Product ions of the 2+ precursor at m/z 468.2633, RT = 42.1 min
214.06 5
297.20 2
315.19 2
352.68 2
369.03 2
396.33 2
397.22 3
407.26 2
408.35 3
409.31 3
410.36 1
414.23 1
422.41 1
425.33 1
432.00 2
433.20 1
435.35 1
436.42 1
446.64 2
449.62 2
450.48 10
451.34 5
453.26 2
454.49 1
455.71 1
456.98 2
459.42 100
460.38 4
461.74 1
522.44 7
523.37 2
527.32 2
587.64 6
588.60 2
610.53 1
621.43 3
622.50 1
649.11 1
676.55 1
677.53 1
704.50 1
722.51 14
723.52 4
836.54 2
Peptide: VNTVIFDK (confident)
Modified residues: none
Chemical formula: C43H70N10O13
Precursor error: -0.4 ppm
Bond coverage: 5 of 7
Measured neutral mass: 934.512 Da
Order not shown by the fragments: F6-K8
Annotated peaks:
214.06 b2
315.19 b3
397.22 b4-NH3
409.31 y3
410.36 y3 M+1
459.42 precursor-H2O(2+)
522.44 y4
523.37 y4 M+1
621.43 y5
622.50 y5 M+1
722.51 y6
723.52 y6 M+1
836.54 y7

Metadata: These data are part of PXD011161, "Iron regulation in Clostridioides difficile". The sample originates from Clostridioides difficile 050-P50-2011. The sample: material: cells (cytoplasmic proteome); genotype: wild type; treatment: high iron; dose: 15 µM iron; time: exponential growth phase; medium: Clostridium difficile minimal medium (CDMM). The peptides result from digestion with trypsin. These are CID spectra acquired on LTQ Orbitrap Elite. MS2 resolution: low (0.5 m/z tolerance).